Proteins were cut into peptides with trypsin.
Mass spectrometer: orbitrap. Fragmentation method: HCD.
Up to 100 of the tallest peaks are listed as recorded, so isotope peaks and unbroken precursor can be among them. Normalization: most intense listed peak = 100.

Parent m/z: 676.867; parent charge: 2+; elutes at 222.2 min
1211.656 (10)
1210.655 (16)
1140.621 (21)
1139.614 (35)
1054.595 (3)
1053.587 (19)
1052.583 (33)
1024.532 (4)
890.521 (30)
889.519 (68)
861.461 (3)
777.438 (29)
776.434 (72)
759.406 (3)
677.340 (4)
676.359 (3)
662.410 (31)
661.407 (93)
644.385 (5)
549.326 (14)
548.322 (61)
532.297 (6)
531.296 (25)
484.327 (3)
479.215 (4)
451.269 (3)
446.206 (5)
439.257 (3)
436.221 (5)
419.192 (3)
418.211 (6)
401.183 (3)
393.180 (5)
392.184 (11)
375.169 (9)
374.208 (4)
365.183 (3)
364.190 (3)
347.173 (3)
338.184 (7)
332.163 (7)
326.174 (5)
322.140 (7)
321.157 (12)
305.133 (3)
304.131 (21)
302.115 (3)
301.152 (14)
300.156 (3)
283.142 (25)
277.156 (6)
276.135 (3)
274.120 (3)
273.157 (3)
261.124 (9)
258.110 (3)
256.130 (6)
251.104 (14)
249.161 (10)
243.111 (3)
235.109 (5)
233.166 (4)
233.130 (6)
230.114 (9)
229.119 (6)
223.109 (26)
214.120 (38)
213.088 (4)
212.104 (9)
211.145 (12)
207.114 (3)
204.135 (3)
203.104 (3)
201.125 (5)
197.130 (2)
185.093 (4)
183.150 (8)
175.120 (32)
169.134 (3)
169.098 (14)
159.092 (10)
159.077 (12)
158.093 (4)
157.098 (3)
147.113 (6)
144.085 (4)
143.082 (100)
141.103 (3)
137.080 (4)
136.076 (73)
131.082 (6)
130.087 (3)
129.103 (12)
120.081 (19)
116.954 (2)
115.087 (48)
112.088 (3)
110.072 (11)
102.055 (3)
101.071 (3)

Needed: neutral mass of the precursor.
The m/z less the proton mass (1.00728), all multiplied by 2, is 1351.719 Da.

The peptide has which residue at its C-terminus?
Arginine (R).

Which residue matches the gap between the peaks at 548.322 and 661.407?
Gap of 113.085 observed, consistent with residue mass 113.084 for leucine or isoleucine (L/I).

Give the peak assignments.
Imm-R-NH3 112.088, a2 115.087, int(AS-CO) 131.082, Imm-Y 136.076, Imm-Y isotope 137.080, b2 143.082, b2 isotope 144.085, y1-NH3 158.093, int(AS) 159.077, y1 175.120, int(LP-CO) 183.150, int(LD-CO) 201.125, int(LP) 211.145, int(AAS-H2O) 212.104, b3 214.120, int(SY-CO) 223.109, int(LD) 229.119, int(AAS) 230.114, int(YL-CO) 249.161, int(SY) 251.104, a4 273.157, int(YL) 277.156, b4-H2O 283.142, b4 301.152, int(ASY-H2O) 304.131, int(ASY-H2O) isotope 305.133, y2-NH3 321.157, int(ASY) 322.140, int(DLP) 326.174, y2 338.184, int(SYL) 364.190, int(PLY) 374.208, int(YLD) 392.184, int(AASY) 393.180, int(LDLP) 439.257, b5-H2O 446.206, y3 451.269, int(SYLD) 479.215, y4-NH3 531.296, y4-NH3 isotope 532.297, y4 548.322, y4 isotope 549.326, y5-NH3 644.385, y5 661.407, y5 isotope 662.410, y6-NH3 759.406, y6 776.434, y6 isotope 777.438, y7 889.519, y7 isotope 890.521, y8 1052.583, y8 isotope 1053.587, y8 2nd isotope 1054.595, y9 1139.614, y9 isotope 1140.621, y10 1210.655, y10 isotope 1211.656

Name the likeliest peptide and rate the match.
1) AAASYLDLPLYR | very strong